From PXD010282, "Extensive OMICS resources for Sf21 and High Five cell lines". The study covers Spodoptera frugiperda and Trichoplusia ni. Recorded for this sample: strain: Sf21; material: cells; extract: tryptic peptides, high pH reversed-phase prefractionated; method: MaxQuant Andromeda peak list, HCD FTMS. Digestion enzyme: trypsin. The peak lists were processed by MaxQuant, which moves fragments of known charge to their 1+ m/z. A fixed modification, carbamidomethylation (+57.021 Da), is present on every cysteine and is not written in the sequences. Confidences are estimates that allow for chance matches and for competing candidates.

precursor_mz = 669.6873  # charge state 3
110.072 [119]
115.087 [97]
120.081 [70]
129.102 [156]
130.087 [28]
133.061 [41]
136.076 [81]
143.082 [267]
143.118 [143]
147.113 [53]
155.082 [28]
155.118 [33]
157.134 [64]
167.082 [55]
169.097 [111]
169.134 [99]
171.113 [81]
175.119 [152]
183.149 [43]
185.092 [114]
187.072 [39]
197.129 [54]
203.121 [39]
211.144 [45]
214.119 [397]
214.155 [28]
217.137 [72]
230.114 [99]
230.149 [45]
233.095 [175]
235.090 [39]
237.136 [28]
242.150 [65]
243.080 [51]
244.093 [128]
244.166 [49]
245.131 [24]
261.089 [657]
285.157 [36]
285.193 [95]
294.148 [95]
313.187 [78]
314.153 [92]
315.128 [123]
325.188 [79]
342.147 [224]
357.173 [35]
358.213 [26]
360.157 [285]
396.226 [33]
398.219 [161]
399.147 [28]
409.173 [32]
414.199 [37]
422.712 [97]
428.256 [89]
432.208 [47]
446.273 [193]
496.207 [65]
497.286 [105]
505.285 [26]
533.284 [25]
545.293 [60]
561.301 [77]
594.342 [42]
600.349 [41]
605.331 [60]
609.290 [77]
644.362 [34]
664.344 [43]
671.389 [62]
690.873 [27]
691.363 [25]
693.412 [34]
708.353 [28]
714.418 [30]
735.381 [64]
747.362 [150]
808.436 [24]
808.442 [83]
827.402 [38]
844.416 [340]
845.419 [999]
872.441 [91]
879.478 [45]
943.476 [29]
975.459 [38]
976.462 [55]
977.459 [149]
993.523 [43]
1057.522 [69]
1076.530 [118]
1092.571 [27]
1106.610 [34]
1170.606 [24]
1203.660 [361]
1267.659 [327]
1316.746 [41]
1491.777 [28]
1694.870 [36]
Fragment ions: 175.119 y1 +R, 664.344 y6, 735.381 y7 +A, 872.441 y8 +H, 943.476 y9 +A, 1057.522 y10 +N, 1170.606 y11 +L, 1267.659 y12 +P, 690.873 y13++ +L, 1694.870 y16 +ADQ, 143.082 b2 +AA, 214.119 b3 +A, 313.187 b4 +V, 245.131 y4-NH3++, 600.349 y6-CH4SO, 808.442 y8-CH4SO, 879.478 y9-CH4SO, 993.523 y10-CH4SO, 1106.610 y11-CH4SO, 1203.660 y12-CH4SO, 1316.746 y13-CH4SO, 1491.777 y14-NH3, 115.087 a2, 285.193 a4, 110.072 H immonium
Ranked matches:
#1 AAAVADQLPLNAHASAALM[Oxidation]R 99%
PTMs: oxidation on M19
Molecular formula: C85H143N27O27S
Theoretical neutral mass: 2006.0367 Da
Precursor mass error: +1.7 ppm
Intensity explained: 27%
Bonds covered: 12 of 19
Protein: Transportin-3 (LOC118264968, A0A9R0EH09)
Species: Spodoptera frugiperda
Stretches of unproven order: A5-Q7, S15-M19